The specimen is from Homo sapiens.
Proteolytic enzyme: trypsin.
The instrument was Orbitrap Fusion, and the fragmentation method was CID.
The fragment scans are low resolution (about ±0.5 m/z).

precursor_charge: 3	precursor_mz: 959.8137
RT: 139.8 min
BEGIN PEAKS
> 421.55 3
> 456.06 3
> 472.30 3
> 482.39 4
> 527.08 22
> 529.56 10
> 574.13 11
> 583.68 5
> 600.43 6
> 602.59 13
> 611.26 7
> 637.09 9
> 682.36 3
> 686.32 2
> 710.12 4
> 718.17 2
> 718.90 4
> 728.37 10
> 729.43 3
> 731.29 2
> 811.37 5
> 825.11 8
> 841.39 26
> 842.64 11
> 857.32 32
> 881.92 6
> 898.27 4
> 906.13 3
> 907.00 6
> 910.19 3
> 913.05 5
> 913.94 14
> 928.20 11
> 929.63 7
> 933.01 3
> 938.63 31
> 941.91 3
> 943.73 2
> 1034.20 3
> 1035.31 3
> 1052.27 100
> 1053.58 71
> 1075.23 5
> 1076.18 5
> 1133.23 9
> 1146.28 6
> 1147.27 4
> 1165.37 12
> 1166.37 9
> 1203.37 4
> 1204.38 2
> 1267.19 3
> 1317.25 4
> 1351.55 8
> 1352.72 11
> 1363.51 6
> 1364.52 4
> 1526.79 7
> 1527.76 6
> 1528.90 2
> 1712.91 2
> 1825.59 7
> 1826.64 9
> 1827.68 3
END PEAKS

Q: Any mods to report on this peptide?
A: Reportable modification: yes; a TMT 6/10/11-plex tag on the N-terminus, oxidation on M7 and carbamidomethylation on C10.

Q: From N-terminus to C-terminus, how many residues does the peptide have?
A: It contains 23 residues.

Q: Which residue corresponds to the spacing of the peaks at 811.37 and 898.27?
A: The gap comes to 86.90. The residue that fits is serine (S), residue mass 87.03.

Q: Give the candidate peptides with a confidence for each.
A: [+229.1629]-EIQQLSM[+15.9949]AGC[+57.0215]YWLPGSTVEHVAR
Confidence: 99%

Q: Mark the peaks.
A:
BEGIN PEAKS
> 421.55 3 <unknown>
> 456.06 3 <unknown>
> 472.30 3 <b2>
> 482.39 4 <unknown>
> 527.08 22 <y10 2+>
> 529.56 10 <unknown>
> 574.13 11 <y11-H2O 2+ or b8 2+>
> 583.68 5 <unknown>
> 600.43 6 <unknown>
> 602.59 13 <b9 2+>
> 611.26 7 <y5>
> 637.09 9 <unknown>
> 682.36 3 <unknown>
> 686.32 2 <unknown>
> 710.12 4 <unknown>
> 718.17 2 <unknown>
> 718.90 4 <unknown>
> 728.37 10 <b4>
> 729.43 3 <b4 iso1>
> 731.29 2 <unknown>
> 811.37 5 <y7>
> 825.11 8 <unknown>
> 841.39 26 <b5>
> 842.64 11 <unknown>
> 857.32 32 <b12 2+ or y15-H2O 2+>
> 881.92 6 <unknown>
> 898.27 4 <y8>
> 906.13 3 <unknown>
> 907.00 6 <unknown>
> 910.19 3 <unknown>
> 913.05 5 <unknown>
> 913.94 14 <b13 2+>
> 928.20 11 <b6>
> 929.63 7 <unknown>
> 933.01 3 <unknown>
> 938.63 31 <unknown>
> 941.91 3 <unknown>
> 943.73 2 <unknown>
> 1034.20 3 <unknown>
> 1035.31 3 <unknown>
> 1052.27 100 <y10>
> 1053.58 71 <unknown>
> 1075.23 5 <unknown>
> 1076.18 5 <unknown>
> 1133.23 9 <unknown>
> 1146.28 6 <b8>
> 1147.27 4 <b8 iso1>
> 1165.37 12 <y11>
> 1166.37 9 <y11 iso1>
> 1203.37 4 <unknown>
> 1204.38 2 <unknown>
> 1267.19 3 <b20 2+>
> 1317.25 4 <unknown>
> 1351.55 8 <y12>
> 1352.72 11 <unknown>
> 1363.51 6 <b10>
> 1364.52 4 <b10 iso1>
> 1526.79 7 <unknown>
> 1527.76 6 <unknown>
> 1528.90 2 <unknown>
> 1712.91 2 <unknown>
> 1825.59 7 <b13>
> 1826.64 9 <b13 iso1>
> 1827.68 3 <unknown>
END PEAKS